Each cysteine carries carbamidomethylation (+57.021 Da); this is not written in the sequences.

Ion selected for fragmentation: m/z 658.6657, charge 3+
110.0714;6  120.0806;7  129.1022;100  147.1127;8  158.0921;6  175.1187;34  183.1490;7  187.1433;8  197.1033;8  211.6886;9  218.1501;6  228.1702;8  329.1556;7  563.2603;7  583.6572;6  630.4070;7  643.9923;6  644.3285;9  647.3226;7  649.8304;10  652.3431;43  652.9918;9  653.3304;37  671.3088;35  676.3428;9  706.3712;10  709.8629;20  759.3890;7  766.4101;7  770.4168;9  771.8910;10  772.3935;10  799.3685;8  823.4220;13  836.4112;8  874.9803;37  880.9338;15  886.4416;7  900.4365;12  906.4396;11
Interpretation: GRDQVDQLRTELMQER (99%)
PTMs: none | Molecular formula: C79H136N28O29S | Protein: Cingulin (Cgn, P59242) | Position in protein: 983-998 | Species: Mus musculus | Measured neutral mass: 1972.975 Da | Stretches of unproven order: G1-R2, L8-R9, T10-E11, Q14-E15
Annotated peaks:
m/z 158.0921: y1-NH3
m/z 175.1187: y1
m/z 197.1033: b2-NH3
m/z 329.1556: b3
m/z 563.2603: y4
m/z 649.8304: b11²⁺
m/z 652.3431: y10²⁺
m/z 652.9918: parent-NH3³⁺
m/z 671.3088: b6
m/z 676.3428: y5
m/z 706.3712: b12²⁺
m/z 709.8629: y11²⁺
m/z 759.3890: y12²⁺
m/z 771.8910: b13²⁺
m/z 772.3935: b13²⁺ iso1
m/z 799.3685: b7
m/z 823.4220: y13²⁺
m/z 880.9338: y14²⁺
m/z 900.4365: b15²⁺
m/z 906.4396: y7

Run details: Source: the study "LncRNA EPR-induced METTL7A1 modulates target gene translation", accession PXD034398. This one is from Mus musculus. Enzymatic digestion was performed using trypsin. Acquired on Q Exactive.